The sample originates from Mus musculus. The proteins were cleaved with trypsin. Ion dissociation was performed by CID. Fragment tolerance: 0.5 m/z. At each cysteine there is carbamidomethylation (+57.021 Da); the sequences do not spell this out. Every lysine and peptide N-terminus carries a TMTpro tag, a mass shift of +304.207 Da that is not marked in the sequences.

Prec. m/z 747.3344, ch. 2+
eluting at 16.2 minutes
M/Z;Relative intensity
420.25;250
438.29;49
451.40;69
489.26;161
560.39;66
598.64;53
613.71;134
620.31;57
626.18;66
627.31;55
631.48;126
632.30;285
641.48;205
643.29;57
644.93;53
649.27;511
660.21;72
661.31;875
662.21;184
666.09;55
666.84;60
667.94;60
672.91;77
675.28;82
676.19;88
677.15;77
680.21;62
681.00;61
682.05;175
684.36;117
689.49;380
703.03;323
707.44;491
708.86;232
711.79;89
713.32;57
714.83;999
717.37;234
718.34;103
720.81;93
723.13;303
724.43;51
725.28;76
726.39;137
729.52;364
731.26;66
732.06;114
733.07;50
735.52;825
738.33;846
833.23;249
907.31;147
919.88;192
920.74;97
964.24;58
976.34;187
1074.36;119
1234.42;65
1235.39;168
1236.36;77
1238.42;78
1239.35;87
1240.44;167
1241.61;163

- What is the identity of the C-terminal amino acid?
  Arginine, R.

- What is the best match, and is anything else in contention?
  DS(ph)MDTGAGSIR (prob. 99%)

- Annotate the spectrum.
  420.25 b1
489.26 b2-H3PO4
560.39 y6
620.31 b3-H3PO4
643.29 y7-H2O
661.31 y7
662.21 y7 iso1
735.52 b4-H3PO4
738.33 precursor-H2O^2
833.23 b4
907.31 y9
964.24 b7-H3PO4
976.34 y10-H3PO4
1074.36 y10

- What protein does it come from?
  ATPase inhibitor, mitochondrial (Atp5if1, O35143), residues 31 to 41.

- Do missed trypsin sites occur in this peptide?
  The peptide contains none.

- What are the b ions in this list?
  b1 and b4.

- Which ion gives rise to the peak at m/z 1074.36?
  Ion: y10. m/z: 1074.36. Corresponds to the last 10 residues (SMDTGAGSIR), charge 1+.